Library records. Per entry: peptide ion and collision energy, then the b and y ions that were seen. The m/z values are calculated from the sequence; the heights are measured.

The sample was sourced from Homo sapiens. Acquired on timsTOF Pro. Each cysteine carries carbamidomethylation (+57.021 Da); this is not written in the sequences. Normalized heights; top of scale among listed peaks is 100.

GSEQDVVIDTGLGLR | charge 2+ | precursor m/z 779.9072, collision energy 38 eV
1214.5900|48.46(b12) 1157.6525|8.29(y11)
1101.5059|16.16(b11) 1044.4844|34.50(b10)
1042.6255|28.39(y10) 943.5571|74.22(y9)
844.4887|100.00(y8) 828.4098|24.45(b8)
731.4046|22.71(y7) 715.3257|58.06(b7)
616.3777|71.19(y6) 616.2573|37.99(b6)
517.1889|65.48(b5) 515.3300|34.94(y5)
458.3085|52.83(y4) 345.2245|36.25(y3)

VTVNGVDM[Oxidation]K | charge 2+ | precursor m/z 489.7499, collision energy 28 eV
879.4241|32.96(y8) 778.3763|96.68(y7)
679.3079|54.93(y6) 570.3246|64.31(b6)
565.2650|100.00(y5) 508.2436|66.50(y4)
409.1751|58.79(y3)

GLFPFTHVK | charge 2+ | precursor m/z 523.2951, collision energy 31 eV
875.4774|57.42(y7) 728.4090|51.46(y6)
631.3562|52.49(y5) 484.2878|100.00(y4)
383.2401|89.11(y3)

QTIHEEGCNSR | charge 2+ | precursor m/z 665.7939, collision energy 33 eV
1101.4742|74.46(y9) 988.3901|62.79(y8)
851.3312|50.34(y7) 738.3417|27.00(b6)
722.2886|47.44(y6) 609.2991|85.40(b5)
593.2460|100.00(y5) 536.2245|63.53(y4)

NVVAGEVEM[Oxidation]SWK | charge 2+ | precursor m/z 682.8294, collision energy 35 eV
1151.5402|86.13(y10) 1052.4717|83.15(y9)
981.4346|51.46(y8) 945.4346|53.47(b9)
924.4131|60.40(y7) 795.3705|76.22(y6)
570.2882|100.00(b6) 567.2595|82.18(y4)

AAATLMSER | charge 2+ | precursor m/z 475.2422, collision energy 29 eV
878.4400|41.28(y8) 807.4029|56.40(y7)
736.3658|96.53(y6) 646.3229|38.96(b7)
635.3181|100.00(y5) 522.2341|58.15(y4)
428.2504|22.09(b5) 391.1936|65.67(y3)

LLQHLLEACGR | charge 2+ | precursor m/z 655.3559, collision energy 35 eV
1083.5364|49.24(y9) 955.4778|56.84(y8)
847.5036|73.49(b7) 818.4189|100.00(y7)
718.4610|68.16(b6) 705.3348|66.65(y6)
605.3770|39.40(b5) 592.2508|69.68(y5)
492.2929|82.57(b4) 463.2082|94.68(y4)
392.1711|90.92(y3)

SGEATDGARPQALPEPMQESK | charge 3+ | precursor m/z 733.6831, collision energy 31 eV
1254.6073|40.16(b13) 1141.5232|23.36(b12)
1056.5049|53.27(y20++) 1027.9943|21.31(y19++)
1026.9681|25.42(b20++) 963.4729|79.10(y18++)
945.4346|47.53(y8) 927.9543|61.08(y17++)
877.4305|100.00(y16++) 848.3818|23.77(y7)
845.3748|13.94(b9) 819.9171|36.89(y15++)
740.8550|56.15(b15++) 719.3392|31.15(y6)
677.8372|37.70(y12++) 627.8073|54.10(b13++)
618.2366|52.44(b7) 571.2653|47.95(b12++)
561.2151|40.16(b6) 535.7467|34.84(b11++)
529.7630|53.27(y9++) 491.2460|25.83(y4)
473.2209|61.08(y8++) 446.1881|35.64(b5)
423.1910|42.63(b9++) 345.1405|44.26(b4)
274.1034|11.88(b3)

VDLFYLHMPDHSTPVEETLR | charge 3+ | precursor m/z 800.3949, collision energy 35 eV
1380.6754|100.00(y12) 1150.5544|19.90(y19++)
1093.0410|50.24(y18++) 1036.4989|58.20(y17++)
1031.5367|40.31(y9) 1019.5019|69.63(b8)
962.9647|53.22(y16++) 944.5048|23.88(y8)
888.4614|64.16(b7) 881.4330|50.24(y15++)
843.4570|44.78(y7) 824.8911|86.08(y14++)
778.8638|35.33(b13++) 756.3616|75.15(y13++)
751.4025|45.78(b6) 746.4043|36.33(y6)
728.3399|49.76(b12++) 690.8413|14.93(y12++)
684.8239|50.24(b11++) 647.3359|44.29(y5)
642.3149|73.14(y11++) 638.3184|41.80(b5)
584.8015|53.71(y10++) 518.2933|61.18(y4)
475.2551|41.28(b4) 472.7560|49.24(y8++)
422.2322|56.20(y7++) 328.1867|66.65(b3)

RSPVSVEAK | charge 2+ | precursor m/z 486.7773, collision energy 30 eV
826.4418|13.57(b8) 816.4462|22.17(y8)
755.4046|93.65(b7) 729.4141|17.65(y7)
632.3614|33.94(y6) 626.3621|100.00(b6)
527.2936|73.29(b5) 440.2616|42.99(b4)
347.1925|45.24(y3) 218.1499|45.70(y2)

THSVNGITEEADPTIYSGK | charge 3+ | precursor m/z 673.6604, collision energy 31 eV
951.4782|96.29(y9) 880.4411|13.57(y8)
810.4105|65.43(b8) 765.4141|58.01(y7)
709.3628|53.71(b7) 596.2787|53.08(b6)
539.2573|65.43(b5) 383.2107|100.00(y7++)

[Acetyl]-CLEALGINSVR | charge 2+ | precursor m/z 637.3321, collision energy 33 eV
958.5316|25.34(y9) 829.4890|48.83(y8)
799.4019|72.31(b7) 758.4519|51.17(y7)
645.3679|100.00(y6) 445.1751|42.72(b3)

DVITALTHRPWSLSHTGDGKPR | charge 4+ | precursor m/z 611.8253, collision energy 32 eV
1340.6705|14.18(y12) 1067.5592|23.88(y10)
973.0112|44.78(y17++) 954.4752|58.94(y9)
916.4692|50.00(y16++) 867.4431|23.13(y8)
865.9453|61.18(y15++) 730.3842|77.59(y7)
629.3365|80.62(y6) 577.7993|100.00(y11++)
572.3151|49.24(y5) 500.2715|56.74(b5)
457.2881|83.59(y4) 328.1867|52.25(b3)

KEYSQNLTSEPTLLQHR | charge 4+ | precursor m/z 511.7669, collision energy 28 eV
1180.5481|32.76(b10) 1080.5796|6.21(y9)
864.5050|70.61(y7) 767.4523|44.07(y6)
750.3417|32.76(b6) 666.4045|16.38(y5)
636.2988|41.24(b5) 553.3205|38.43(y4)
497.2774|74.56(y8++) 440.2365|68.36(y3)
333.7059|100.00(y5++)